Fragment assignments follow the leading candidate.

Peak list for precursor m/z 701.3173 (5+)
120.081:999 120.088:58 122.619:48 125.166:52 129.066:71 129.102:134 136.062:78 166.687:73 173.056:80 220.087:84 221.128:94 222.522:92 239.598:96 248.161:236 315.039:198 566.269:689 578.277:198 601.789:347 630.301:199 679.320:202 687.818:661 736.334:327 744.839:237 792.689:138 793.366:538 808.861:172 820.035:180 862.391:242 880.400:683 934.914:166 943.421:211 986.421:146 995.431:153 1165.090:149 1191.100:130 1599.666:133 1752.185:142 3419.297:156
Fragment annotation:
248.161  y2 +TK
578.277  y5 +SQD
679.320  y6 +T
736.334  y7 +G
793.366  y8 +G
880.400  y9 +S
943.421  y18²⁺
566.269  b11²⁺
601.789  b12²⁺ +A
630.301  b13²⁺ +G
687.818  b14²⁺ +D
744.839  b15²⁺ +N
808.861  b16²⁺ +Q
129.102  y1-H2O
862.391  y9-H2O
934.914  y18-NH3²⁺
986.421  b20-NH3²⁺
129.066  AG internal
173.056  GD internal
120.081  Imm-F
Best hit: SSSKDSRPSQAAGDNQGDEAKEQTFSGGTSQDTK selected as M+1, highly likely
Modifications: none
Formula: C138H221N45O62
Cleavages seen: 12 of 33
Source protein: Thyroid hormone receptor-associated protein 3 (THRAP3, Q9Y2W1)
Organism: Homo sapiens
Precursor neutral mass: 3501.550 Da (M+1 peak)

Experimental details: The sample under study is from Homo sapiens. Proteins were cut into peptides with trypsin. The spectra were recorded with HCD fragmentation.